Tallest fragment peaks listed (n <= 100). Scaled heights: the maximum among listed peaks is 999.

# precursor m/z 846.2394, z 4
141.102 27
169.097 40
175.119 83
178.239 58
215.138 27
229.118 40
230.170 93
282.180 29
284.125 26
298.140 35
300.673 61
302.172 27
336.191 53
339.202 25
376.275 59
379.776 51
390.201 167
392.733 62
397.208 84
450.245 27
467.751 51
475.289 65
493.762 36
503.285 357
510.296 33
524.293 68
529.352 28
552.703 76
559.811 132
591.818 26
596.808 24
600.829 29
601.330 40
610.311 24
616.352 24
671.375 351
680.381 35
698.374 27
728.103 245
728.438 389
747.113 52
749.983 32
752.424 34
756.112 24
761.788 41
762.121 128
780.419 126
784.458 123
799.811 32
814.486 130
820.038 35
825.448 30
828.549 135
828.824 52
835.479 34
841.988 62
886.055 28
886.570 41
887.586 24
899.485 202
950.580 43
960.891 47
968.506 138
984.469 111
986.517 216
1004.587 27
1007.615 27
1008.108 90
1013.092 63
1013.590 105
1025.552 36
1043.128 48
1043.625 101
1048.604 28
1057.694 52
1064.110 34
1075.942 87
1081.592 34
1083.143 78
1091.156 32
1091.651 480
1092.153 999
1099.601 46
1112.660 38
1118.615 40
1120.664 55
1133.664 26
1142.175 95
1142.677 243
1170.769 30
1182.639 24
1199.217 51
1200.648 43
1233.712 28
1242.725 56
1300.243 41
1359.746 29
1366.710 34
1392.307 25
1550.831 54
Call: [TMT6plex]-C[Carbamidomethyl]IPALDSITPANEDQK[TMT6plex]IGIEIIK[TMT6plex]R
Match probability: 0.99
Calculated mass: 3380.9310 Da
Precursor error: -0.7 ppm
Matched intensity: 67%
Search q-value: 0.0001
Source protein: 60 kDa heat shock protein, mitochondrial (A0ABI7YC12)
Protein's organism: Felis catus
Neutral mass: 3380.928 Da
Residues the ladder does not order: P3-A4, Q15-K16, G18-I19, I21-K23
Interpreted peaks: 141.10: internal-PA-CO; 169.10: internal-PA; 175.12: y1; 215.14: internal-IT; 229.12: internal-LD; 230.17: tag ion; 282.18: internal-IPA; 302.17: internal-SIT; 379.78: y4++; 390.20: b1; 397.21: internal-PALD; 475.29: a2; 503.29: b2; 529.35: y7++; 552.70: y10+++; 671.38: b4; 728.10: y15+++; 728.44: y15+++ isotope; 761.79: y16+++; 784.46: b5; 820.04: y10-NH3++; 828.55: y10++; 841.99: parent-NH3++++; 886.06: y11++; 887.59: y5; 899.49: b6; 950.58: y12++; 968.51: b7-H2O; 986.52: b7; 1007.62: y13++; 1043.13: y14++; 1043.63: y14++ isotope; 1057.69: y7; 1081.59: b8-H2O; 1083.14: y15-NH3++; 1091.65: y15++; 1092.15: y15++ isotope; 1099.60: b8; 1133.66: y16-NH3++; 1142.18: y16++; 1142.68: y16++ isotope; 1170.77: y8; 1182.64: b9-H2O; 1200.65: b9; 1233.71: y18-NH3++

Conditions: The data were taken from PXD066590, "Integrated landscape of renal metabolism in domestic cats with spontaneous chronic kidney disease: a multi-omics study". The sample under study is from Felis catus. The peptides result from digestion with trypsin. Instrument of acquisition: Orbitrap Fusion Lumos.